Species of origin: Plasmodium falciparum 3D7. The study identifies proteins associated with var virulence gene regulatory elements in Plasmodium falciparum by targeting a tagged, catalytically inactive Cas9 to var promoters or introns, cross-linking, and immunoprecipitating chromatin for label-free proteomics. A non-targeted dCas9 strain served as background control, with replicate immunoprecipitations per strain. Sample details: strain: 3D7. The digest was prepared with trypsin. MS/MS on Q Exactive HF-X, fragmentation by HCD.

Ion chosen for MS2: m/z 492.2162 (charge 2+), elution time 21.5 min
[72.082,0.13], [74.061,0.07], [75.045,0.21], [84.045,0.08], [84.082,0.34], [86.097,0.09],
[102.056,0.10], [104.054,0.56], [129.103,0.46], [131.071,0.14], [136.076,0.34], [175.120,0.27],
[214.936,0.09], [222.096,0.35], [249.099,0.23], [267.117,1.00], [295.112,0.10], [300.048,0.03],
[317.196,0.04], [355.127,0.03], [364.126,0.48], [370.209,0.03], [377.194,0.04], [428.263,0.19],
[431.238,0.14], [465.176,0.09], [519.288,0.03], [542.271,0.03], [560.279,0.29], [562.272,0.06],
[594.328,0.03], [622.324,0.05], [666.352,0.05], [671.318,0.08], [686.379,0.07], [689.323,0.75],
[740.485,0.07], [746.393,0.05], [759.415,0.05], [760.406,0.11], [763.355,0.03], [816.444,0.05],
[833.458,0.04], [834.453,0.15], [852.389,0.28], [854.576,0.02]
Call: MYEENAAR
Chance of being right: 99%
Could also be: none
Modifications: none; Molecular formula: C40H62N12O15S; Calculated mass: 982.4178 Da; Precursor error: +0.0 ppm; Share of listed intensity explained: 51%; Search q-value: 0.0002; Organism: Plasmodium falciparum
Peaks accounted for:
175.120,y1
317.196,y3
431.238,y4
560.279,y5
689.323,y6
852.389,y7
295.112,b2
542.271,y5-H2O
671.318,y6-H2O
267.117,a2
84.045,imm. E-H2O
102.056,imm. E
104.054,imm. M
136.076,imm. Y